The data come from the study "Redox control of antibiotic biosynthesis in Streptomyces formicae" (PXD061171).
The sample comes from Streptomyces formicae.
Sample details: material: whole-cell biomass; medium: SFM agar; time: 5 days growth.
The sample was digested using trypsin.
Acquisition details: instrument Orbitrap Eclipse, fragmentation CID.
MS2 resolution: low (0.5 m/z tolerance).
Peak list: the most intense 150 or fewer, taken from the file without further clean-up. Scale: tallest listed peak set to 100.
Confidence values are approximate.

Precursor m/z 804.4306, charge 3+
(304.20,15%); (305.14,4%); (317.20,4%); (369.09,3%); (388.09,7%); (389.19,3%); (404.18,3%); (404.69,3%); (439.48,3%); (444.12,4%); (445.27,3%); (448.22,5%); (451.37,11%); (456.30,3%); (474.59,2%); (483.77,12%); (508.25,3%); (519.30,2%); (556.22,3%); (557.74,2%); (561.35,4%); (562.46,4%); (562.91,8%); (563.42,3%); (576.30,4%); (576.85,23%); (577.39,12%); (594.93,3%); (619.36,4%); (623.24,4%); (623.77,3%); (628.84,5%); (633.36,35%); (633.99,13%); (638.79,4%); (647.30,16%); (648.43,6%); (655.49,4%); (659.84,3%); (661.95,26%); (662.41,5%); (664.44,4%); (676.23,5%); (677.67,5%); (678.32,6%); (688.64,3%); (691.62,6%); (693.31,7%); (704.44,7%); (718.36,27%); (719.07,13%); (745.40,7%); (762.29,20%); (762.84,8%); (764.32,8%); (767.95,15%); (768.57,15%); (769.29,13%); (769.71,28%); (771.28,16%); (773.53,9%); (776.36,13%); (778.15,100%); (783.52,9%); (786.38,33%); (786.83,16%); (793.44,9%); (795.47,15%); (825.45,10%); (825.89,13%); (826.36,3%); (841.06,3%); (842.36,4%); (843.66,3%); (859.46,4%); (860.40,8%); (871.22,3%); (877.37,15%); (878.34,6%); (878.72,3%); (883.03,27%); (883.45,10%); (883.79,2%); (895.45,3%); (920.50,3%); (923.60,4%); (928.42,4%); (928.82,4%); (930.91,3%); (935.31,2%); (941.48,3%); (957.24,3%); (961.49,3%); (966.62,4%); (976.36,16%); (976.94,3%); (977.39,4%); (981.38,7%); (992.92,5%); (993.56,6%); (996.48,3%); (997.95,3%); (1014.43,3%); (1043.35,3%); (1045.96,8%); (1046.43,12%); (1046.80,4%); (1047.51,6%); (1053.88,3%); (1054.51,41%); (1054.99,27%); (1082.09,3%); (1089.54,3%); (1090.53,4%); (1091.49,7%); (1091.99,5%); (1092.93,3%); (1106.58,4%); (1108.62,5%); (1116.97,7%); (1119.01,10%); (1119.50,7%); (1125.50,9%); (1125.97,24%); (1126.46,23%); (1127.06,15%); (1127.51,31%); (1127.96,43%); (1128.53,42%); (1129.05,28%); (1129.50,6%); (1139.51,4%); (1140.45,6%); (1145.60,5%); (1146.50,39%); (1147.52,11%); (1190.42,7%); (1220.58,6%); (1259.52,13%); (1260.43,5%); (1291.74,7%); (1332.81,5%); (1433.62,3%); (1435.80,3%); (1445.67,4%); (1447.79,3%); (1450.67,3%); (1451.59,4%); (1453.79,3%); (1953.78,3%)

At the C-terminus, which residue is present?
R, arginine.

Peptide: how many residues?
Length: 16 residues.

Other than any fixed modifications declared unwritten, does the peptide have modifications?
Yes, as follows: a TMTpro tag on the N-terminus and a TMTpro tag on K1.

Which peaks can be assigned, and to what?
304.20 → y2
483.77 → b4(2+)
576.85 → b5(2+)
633.36 → b6(2+)
647.30 → y5
648.43 → y5+i
661.95 → b7(2+)
718.36 → b8(2+)
762.29 → y6
767.95 → b9(2+)
793.44 → y14-H2O(2+)
825.89 → b10(2+)
860.40 → y7-NH3
877.37 → y7
878.34 → y7+i
883.03 → b11(2+)
895.45 → b3
966.62 → b4
976.36 → y8
1054.51 → b14(2+)
1089.54 → y9
1119.01 → b15(2+)
1146.50 → y10
1147.52 → y10+i
1259.52 → y11
1260.43 → y11+i
1435.80 → b8
1445.67 → y12

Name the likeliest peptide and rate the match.
(+304.21)-K(+304.21)ASAWLGLVDDNNDER - very strong

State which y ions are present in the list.
y2, y5, y6, y7, y8, y9, y10, y11 and y12.

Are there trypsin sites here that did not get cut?
1, C-terminal to K1.

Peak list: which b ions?
b3, b4, b5, b6, b7, b8, b9, b10, b11, b14 and b15.

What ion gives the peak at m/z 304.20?
It is y2 at m/z 304.20: the last 2 residues (ER), charge 1+.